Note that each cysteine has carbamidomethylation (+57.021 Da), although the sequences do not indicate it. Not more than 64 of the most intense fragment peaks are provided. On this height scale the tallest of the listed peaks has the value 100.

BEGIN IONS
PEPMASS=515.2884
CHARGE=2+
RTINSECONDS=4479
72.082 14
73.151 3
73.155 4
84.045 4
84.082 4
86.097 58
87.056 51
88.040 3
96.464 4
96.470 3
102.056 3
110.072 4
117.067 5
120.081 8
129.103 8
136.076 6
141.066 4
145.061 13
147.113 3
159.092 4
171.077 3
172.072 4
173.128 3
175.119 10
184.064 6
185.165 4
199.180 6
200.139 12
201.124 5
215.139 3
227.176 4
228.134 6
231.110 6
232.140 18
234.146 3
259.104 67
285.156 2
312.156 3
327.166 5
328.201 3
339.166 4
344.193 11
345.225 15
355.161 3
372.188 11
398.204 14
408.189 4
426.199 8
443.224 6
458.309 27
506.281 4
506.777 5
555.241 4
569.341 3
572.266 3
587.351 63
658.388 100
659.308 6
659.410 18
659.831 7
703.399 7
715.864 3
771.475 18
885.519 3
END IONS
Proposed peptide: SGNLAEILGR
How sure: 99%
Runners-up: -
PTMs: none | Theoretical neutral mass: 1028.5615 Da | Error: +0.8 ppm | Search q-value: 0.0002 | Protein match: ER membrane protein complex subunit 1 (WBGene00304454, A0A8R1Z5I5) | Location: 474-483 | Protein's organism: Pristionchus pacificus | Precursor neutral mass: 1028.562 Da | Order taken from the database: S1-G2
Peak assignments:
E-18 immonium 84.045
L/I immonium 86.097
N immonium 87.056
E immonium 102.056
a(2) 117.067
b(2) 145.061
GN internal 172.072
y(1) 175.119
IL-28 internal 199.180
NL-28 internal 200.139
IL internal 227.176
NL internal 228.134
a(3) 231.110
y(2) 232.140
b(3) 259.104
GNL internal 285.156
y(3)-17 328.201
a(4) 344.193
y(3) 345.225
b(4)-17 355.161
b(4) 372.188
b(5)-17 426.199
b(5) 443.224
y(4) 458.309
parent-18^2+ 506.281
parent-17^2+ 506.777
b(6)-17 555.241
y(5)-18 569.341
b(6) 572.266
y(5) 587.351
y(6) 658.388
y(7) 771.475
y(8) 885.519

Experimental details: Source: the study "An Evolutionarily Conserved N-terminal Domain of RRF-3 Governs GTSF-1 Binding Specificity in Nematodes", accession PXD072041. Species listed for the study: Caenorhabditis briggsae and Pristionchus pacificus. Experimental condition: material: whole animals (gravid adults); genotype: wild type; treatment: IgG control (rabbit IgG); time: adult; extract: immunoprecipitation. Proteins were subjected to digestion with trypsin. The mass spectrometer used was Q Exactive Plus, with HCD as the fragmentation method.